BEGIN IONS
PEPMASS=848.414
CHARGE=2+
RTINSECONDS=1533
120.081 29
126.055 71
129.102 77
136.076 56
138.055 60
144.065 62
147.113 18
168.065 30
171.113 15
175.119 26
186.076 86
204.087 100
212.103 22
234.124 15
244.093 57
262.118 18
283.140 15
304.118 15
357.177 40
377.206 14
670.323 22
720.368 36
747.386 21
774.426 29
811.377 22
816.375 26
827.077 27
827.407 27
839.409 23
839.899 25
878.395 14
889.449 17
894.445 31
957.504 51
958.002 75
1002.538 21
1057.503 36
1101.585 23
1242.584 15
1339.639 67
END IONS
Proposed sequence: QDLPNAYSTSEITEK (prob. 90%)
Modifications: none
Monoisotopic mass: 1694.7999 Da
Intensity explained: 35%
Bond coverage: 7 of 14
From protein: ADP-ribosylation factor (PMEA_00018771, A0AAU9X7W9)
Neutral mass: 1694.813 Da
What each peak is: 129.102 y1-H2O | 136.076 imm(Y) | 147.113 y1 | 244.093 b2 | 283.140 internal PNA | 357.177 b3 | 377.206 y3 | 670.323 y12 2+ | 839.409 p-H2O 2+ | 839.899 p-NH3 2+ | 894.445 y8 | 1057.503 y9 | 1242.584 y11 | 1339.639 y12

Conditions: Sample source (organism): Pocillopora acuta. Conditions of this sample: material: whole larvae (pool of 10); time: stage 4 settler. Proteins were digested with trypsin. Mass spectrometer Q Exactive HF, fragmentation HCD.